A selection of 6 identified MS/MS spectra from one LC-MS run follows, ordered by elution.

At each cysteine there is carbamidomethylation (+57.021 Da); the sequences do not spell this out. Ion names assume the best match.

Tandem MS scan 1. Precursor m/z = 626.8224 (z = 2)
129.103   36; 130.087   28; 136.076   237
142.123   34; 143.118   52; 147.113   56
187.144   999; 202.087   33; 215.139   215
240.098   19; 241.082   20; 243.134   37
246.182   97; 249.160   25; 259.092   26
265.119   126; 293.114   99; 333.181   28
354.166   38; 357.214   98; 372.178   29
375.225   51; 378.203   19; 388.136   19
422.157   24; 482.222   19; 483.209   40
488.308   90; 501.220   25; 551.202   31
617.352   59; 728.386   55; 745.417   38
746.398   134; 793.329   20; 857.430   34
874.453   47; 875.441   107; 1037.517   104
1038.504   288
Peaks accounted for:
mz,ion
147.113,y1
246.182,y2
375.225,y3
488.308,y4
617.352,y5
746.398,y6
875.441,y7
1038.504,y8
215.139,b2
378.203,b3
129.103,y1-H2O
130.087,y1-NH3
357.214,y3-H2O
728.386,y6-H2O
857.430,y7-H2O
187.144,a2
241.082,internal EQ[Deamidated]-H2O
243.134,internal EI
259.092,internal EQ[Deamidated]
265.119,internal YE-CO
293.114,internal YE
354.166,internal Q[Deamidated]EI-H2O
372.178,internal Q[Deamidated]EI
388.136,internal EQ[Deamidated]E
422.157,internal YEQ[Deamidated]
501.220,internal EQ[Deamidated]EI
551.202,internal YEQ[Deamidated]E
136.076,imm(Y)
Possible identities: {"TLYEQ[Deamidated]EIEVK": "strong"}

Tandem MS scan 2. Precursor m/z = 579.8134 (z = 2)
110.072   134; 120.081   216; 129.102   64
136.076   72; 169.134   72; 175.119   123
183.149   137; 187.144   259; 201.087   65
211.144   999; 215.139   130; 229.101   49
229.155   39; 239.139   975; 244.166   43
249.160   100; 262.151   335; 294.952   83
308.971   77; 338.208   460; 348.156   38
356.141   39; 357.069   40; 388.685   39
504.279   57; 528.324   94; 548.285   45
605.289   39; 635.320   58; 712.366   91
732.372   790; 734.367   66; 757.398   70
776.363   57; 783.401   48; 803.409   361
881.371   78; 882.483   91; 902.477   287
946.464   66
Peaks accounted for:
mz,ion
175.119,y1
262.151,y2
504.279,y4
635.320,y5
732.372,y6
803.409,y7
902.477,y8
239.139,b2-H2O
338.208,b3-H2O
229.155,a2
229.101,internal PM
Possible identities: {"[Acetyl]-TIVAPMLESR": "very strong"}

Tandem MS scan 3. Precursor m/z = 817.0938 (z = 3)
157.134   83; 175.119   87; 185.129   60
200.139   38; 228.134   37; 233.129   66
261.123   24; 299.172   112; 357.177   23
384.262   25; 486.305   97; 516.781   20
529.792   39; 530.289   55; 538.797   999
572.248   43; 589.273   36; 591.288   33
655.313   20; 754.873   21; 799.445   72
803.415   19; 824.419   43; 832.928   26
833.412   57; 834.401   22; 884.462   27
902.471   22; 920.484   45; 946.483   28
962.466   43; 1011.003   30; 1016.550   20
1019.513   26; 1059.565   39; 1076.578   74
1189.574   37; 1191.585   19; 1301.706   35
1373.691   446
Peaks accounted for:
mz,ion
175.119,y1
486.305,y4
1076.578,y9
538.797,y9(2+)
832.928,y14(2+)
1019.513,y17(2+)
185.129,b2
299.172,b3
1373.691,b12
799.445,y7-NH3
1059.565,y9-NH3
529.792,y9-H2O(2+)
824.419,y14-NH3(2+)
946.483,y16-NH3(2+)
1011.003,y17-NH3(2+)
655.313,b6-NH3
157.134,a2
200.139,internal LN-CO
228.134,internal LN
233.129,internal PY-CO
261.123,internal PY
357.177,internal NIE
589.273,internal PGYRD
591.288,internal PYSSR
Possible identities: {"ALNIEMLPGYRDPYSSRPLTR": "strong"}

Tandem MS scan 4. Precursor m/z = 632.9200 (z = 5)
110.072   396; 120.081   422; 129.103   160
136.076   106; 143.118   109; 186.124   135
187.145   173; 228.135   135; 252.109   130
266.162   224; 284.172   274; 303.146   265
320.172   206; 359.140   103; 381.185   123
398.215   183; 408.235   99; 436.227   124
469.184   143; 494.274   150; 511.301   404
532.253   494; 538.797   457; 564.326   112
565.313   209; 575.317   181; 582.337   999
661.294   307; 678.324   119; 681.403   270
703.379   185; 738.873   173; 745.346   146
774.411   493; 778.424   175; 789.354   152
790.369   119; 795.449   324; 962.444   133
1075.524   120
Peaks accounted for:
mz,ion
284.172,y2
398.215,y3
511.301,y4
582.337,y5
681.403,y6
795.449,y7
320.172,b2
532.253,b4
661.294,b5
789.354,b6
738.873,b12(2+)
129.103,y1-H2O
266.162,y2-H2O
381.185,y3-NH3
494.274,y4-NH3
565.313,y5-NH3
778.424,y7-NH3
303.146,b2-NH3
228.135,internal LN
252.109,internal NH
110.072,imm(H)
120.081,imm(F)
136.076,imm(Y)
Possible identities: {"YRPDEQPSLRPHHDSSTFTLNVALNHK picked at isotope +1": "strong"}

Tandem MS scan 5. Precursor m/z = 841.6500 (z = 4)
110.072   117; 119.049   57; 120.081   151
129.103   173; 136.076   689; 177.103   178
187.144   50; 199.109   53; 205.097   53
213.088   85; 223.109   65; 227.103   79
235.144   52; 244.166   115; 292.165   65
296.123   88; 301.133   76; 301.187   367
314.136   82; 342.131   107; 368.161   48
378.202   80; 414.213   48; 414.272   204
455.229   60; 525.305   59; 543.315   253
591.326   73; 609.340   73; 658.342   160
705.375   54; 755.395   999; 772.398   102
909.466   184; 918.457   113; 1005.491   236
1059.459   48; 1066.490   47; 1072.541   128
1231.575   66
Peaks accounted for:
mz,ion
244.166,y2
301.187,y3
414.272,y4
543.315,y5
658.342,y6
755.395,y7
378.202,y7(2+)
918.457,y8
1005.491,y9
1231.575,y11
129.103,y1-H2O
525.305,y5-H2O
199.109,internal EP-CO
213.088,internal PD
227.103,internal EP
296.123,internal PES-H2O
314.136,internal PES
342.131,internal DEP
414.213,internal LYH
110.072,imm(H)
136.076,imm(Y)
Possible identities: {"NVQRLYHYVEWRPM[Oxidation]DEPESYPDEIGPK": "strong"}

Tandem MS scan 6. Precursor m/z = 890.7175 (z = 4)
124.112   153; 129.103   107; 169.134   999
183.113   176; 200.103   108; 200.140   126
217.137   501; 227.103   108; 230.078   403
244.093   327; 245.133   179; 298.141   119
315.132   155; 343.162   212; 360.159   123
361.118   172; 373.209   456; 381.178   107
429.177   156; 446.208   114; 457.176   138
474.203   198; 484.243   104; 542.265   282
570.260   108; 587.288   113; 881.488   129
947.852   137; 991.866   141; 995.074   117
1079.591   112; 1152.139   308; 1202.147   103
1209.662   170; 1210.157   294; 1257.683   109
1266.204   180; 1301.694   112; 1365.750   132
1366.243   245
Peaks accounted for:
mz,ion
373.209,y3
881.488,y14(2+)
1152.139,y18(2+)
1209.662,y19(2+)
1266.204,y20(2+)
1365.750,y22(2+)
991.866,y24(3+)
245.133,b2
360.159,b3
474.203,b4
587.288,b5
129.103,y1-H2O
484.243,y4-H2O
1257.683,y20-NH3(2+)
457.176,b4-NH3
570.260,b5-NH3
217.137,a2
446.208,a4
315.132,internal DQA
343.162,internal DNI
361.118,internal MDN
1210.157,y19(2+) iso1
1366.243,y22(2+) iso1
Possible identities: {"LMDNIDQAQLDWELIYIGRKRMQVKEPEK": "strong"}

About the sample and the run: Organism: Homo sapiens. Proteolysis: trypsin. Method used for fragmentation: HCD.